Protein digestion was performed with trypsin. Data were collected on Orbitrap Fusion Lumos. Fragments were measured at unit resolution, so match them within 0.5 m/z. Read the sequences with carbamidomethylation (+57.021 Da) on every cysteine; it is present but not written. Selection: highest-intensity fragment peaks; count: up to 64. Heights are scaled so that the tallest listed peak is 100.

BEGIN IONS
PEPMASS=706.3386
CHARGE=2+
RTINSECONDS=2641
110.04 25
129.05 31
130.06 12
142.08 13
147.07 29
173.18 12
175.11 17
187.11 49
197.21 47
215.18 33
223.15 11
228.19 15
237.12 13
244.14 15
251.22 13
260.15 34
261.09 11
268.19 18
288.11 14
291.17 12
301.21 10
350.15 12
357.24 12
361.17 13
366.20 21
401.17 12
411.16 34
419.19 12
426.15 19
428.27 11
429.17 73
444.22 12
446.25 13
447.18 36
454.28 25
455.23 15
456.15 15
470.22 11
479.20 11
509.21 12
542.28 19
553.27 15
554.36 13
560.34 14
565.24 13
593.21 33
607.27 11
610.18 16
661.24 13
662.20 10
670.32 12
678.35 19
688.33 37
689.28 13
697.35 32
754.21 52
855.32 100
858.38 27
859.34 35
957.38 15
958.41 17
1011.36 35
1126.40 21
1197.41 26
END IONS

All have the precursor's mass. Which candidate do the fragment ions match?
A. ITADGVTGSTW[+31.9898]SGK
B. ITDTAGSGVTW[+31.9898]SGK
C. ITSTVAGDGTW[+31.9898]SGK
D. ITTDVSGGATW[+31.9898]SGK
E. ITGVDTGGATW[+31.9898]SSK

Option A, ITADGVTGSTW[+31.9898]SGK.

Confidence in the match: 0.90
What each peak is:
129.05,y1-H2O
147.07,y1
187.11,a2
215.18,b2
268.19,b3-H2O
291.17,y3
401.17,b4
428.27,y8++
509.21,y4
593.21,y5-NH3
610.18,y5
697.35,parent-H2O++
754.21,y7
855.32,y8
1011.36,y10
1126.40,y11
1197.41,y12